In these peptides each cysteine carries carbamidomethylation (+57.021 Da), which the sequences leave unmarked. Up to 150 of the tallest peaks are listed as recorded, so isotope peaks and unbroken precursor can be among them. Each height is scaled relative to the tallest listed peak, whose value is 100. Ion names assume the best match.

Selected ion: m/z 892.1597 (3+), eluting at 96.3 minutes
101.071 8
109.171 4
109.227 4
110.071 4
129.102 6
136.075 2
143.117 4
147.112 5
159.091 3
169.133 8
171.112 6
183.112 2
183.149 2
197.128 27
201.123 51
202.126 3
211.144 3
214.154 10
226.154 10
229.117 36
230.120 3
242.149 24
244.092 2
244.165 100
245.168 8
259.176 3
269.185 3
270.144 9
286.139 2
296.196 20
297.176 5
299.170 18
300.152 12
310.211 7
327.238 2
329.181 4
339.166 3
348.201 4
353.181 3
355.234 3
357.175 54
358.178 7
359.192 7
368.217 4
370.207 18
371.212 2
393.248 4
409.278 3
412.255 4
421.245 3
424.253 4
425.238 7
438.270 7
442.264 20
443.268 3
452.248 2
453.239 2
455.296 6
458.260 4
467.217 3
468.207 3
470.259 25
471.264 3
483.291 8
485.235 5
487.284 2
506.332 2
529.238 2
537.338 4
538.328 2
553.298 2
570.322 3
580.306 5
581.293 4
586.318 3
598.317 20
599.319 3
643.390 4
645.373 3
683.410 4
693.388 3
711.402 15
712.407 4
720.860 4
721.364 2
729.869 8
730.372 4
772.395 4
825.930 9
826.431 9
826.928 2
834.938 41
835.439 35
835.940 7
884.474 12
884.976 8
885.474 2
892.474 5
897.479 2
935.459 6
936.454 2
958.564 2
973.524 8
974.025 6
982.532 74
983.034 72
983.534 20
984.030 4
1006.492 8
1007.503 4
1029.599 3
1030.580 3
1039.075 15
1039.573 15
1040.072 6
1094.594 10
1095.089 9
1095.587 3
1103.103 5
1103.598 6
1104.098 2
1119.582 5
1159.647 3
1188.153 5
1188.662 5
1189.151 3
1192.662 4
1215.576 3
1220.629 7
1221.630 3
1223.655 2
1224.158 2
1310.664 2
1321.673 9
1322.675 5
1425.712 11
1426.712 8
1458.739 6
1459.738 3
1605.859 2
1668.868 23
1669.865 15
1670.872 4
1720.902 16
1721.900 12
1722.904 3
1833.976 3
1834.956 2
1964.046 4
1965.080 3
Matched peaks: 147.112 y1, 244.165 y2, 359.192 y3, 458.260 y4, 586.318 y5, 772.395 y6, 935.459 y7, 1006.492 y8, 1119.582 y9, 1220.629 y10, 1321.673 y11, 1458.739 y12, 729.869 y12++, 1668.868 y14, 834.938 y14++, 884.474 y15++, 1964.046 y17, 982.532 y17++, 1039.075 y18++, 1103.103 y19++, 1159.647 y20++, 1188.153 y21++, 229.117 b2, 300.152 b3, 357.175 b4, 470.259 b5, 598.317 b6, 711.402 b7, 129.102 y1-H2O, 226.154 y2-H2O, 720.860 y12-H2O++, 825.930 y14-H2O++, 973.524 y17-H2O++, 1094.594 y19-NH3++, 339.166 b4-H2O, 452.248 b5-H2O, 580.306 b6-H2O, 581.293 b6-NH3, 693.388 b7-H2O, 201.123 a2, 329.181 a4, 442.264 a5, 570.322 a6, 683.410 a7, 143.117 int GL-CO, 169.133 int PV-CO, 171.112 int GL, 183.149 int IP-CO, 197.128 int PV, 211.144 int IP, 214.154 int LQ-CO, 242.149 int LQ, 296.196 int PVV, 299.170 int GLQ, 310.211 int IPV, 348.201 int PLH, 355.234 int LQI, 370.207 int AGLQ, 393.248 int PVVP, 409.278 int IPVV, 412.255 int GLQI, 438.270 int QIPV, 506.332 int PVVPL, 529.238 int WQVD, 643.390 int PVVPLH, 101.071 immonium Q, 110.071 immonium H, 136.075 immonium Y, 159.091 immonium W, 202.126 a2 isotope, 230.120 b2 isotope, 245.168 y2 isotope, 358.178 b4 isotope, 371.212 int AGLQ isotope, 443.268 a5 isotope, 471.264 b5 isotope, 599.319 b6 isotope, 712.407 b7 isotope, 721.364 y12-H2O++ isotope, 730.372 y12++ isotope, 826.431 y14-H2O++ isotope, 826.928 y14-H2O++ 2nd isotope, 835.439 y14++ isotope, 835.940 y14++ 2nd isotope, 884.976 y15++ isotope, 885.474 y15++ 2nd isotope, 936.454 y7 isotope, 974.025 y17-H2O++ isotope, 983.034 y17++ isotope, 983.534 y17++ 2nd isotope, 984.030 y17++ 3rd isotope, 1007.503 y8 isotope, 1039.573 y18++ isotope, 1040.072 y18++ 2nd isotope, 1095.089 y19-NH3++ isotope, 1095.587 y19-NH3++ 2nd isotope, 1103.598 y19++ isotope, 1104.098 y19++ 2nd isotope, 1188.662 y21++ isotope, 1221.630 y10 isotope, 1322.675 y11 isotope, 1459.738 y12 isotope, 1669.865 y14 isotope, 1670.872 y14 2nd isotope
Peptide: DIAGLQIPVVPLHTTIAYWQVDPK
ID confidence: confident, 99%
Not ruled out: nothing close
Calculated monoisotopic mass: 2673.4530 Da
Intensity explained: 86%
Backbone bonds with an ion: 20 of 23
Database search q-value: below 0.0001
Precursor neutral mass: 2673.457 Da

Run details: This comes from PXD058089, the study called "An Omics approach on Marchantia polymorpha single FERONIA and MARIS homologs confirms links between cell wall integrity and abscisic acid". The sample material stems from Marchantia polymorpha. The sample: run type: fraction series; material: thallus with rhizoids; pooled conditions: Tak-1, Tak-2, Mpfer-1, Mpmri-1; extract: strong cation exchange fractionation; fraction: SCX fraction 8. Enzymatic digestion was performed using trypsin. Fragmentation was carried out by HCD, with Q Exactive Plus as the instrument.